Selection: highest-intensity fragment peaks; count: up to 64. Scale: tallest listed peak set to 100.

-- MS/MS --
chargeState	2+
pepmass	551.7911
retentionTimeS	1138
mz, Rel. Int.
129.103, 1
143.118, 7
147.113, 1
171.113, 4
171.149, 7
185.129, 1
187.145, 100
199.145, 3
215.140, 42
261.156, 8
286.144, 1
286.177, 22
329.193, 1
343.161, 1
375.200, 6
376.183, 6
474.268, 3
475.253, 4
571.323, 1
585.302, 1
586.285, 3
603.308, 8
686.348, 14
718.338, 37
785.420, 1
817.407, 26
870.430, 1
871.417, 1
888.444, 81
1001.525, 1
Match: TLAVDQVN[Deamidated]GGK (95%)
Modified residues: deamidation on N8 | Elemental formula: C46H79N13O18 | Mass error: +0.9 ppm | Share of listed intensity explained: 90% | Protein match: Coiled-coil domain-containing protein 92 (CCDC92, Q53HC0) | Residues: 309-319 | Taxon: Homo sapiens | Residues whose order the peaks leave open: none
Annotated peaks: y1 147.113 | y3 261.156 | y4 376.183 | y5 475.253 | y6 603.308 | y7 718.338 | y8 817.407 | y9 888.444 | y10 1001.525 | b2 215.140 | b3 286.177 | y1-H2O 129.103 | y6-NH3 586.285 | y9-H2O 870.430 | y9-NH3 871.417 | a2 187.145 | AV-CO internal 143.118 | AV internal 171.113 | LA internal 185.129 | VDQ internal 343.161

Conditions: Derived from Homo sapiens. The peptides come from proteins digested with trypsin. The data were collected using HCD fragmentation.